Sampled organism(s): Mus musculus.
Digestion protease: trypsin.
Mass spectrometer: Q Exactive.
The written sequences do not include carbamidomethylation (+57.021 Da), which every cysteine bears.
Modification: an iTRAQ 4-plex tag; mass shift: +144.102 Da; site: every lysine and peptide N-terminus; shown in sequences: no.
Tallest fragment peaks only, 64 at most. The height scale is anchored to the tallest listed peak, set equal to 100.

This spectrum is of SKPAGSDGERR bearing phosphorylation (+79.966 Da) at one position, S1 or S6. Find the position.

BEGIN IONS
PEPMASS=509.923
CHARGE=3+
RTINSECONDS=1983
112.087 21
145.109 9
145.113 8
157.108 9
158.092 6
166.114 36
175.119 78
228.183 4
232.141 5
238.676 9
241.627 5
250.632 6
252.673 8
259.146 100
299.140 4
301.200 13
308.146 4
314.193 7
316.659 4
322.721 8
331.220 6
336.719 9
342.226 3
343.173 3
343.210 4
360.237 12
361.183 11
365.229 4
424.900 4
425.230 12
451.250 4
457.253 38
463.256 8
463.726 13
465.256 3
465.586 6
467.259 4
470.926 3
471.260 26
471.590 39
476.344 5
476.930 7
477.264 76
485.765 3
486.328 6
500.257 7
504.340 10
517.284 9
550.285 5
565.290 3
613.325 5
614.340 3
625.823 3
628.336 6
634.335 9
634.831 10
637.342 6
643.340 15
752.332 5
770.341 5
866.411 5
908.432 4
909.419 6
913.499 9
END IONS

Looking at b3(2+) at 301.200, b4(2+) at 336.719 and b2 at 504.340, the match is with S6, not with S1. The site is S6, that is, SKPAGS[Phospho]DGERR.

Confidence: near certain
Peak annotations: R-17 immonium 112.087; cleaved tag 145.109; y1-18 157.108; y1-17 158.092; y2(2+) 166.114; y1 175.119; b1 232.141; y4-17(2+) 250.632; b2(2+) 252.673; y4(2+) 259.146; b3(2+) 301.200; y5-17(2+) 308.146; y2-17 314.193; y5(2+) 316.659; y2 331.220; b4(2+) 336.719; internal-GER 343.173; b5(2+) 365.229; b7-98(2+) 457.253; y9-98(2+) 463.726; a2 476.344; parent-98(3+) 477.264; b8-98(2+) 485.765; b2-18 486.328; y4-17 500.257; b2 504.340; y4 517.284; b9-98(2+) 550.285; b10-98(2+) 628.336; b7-98 913.499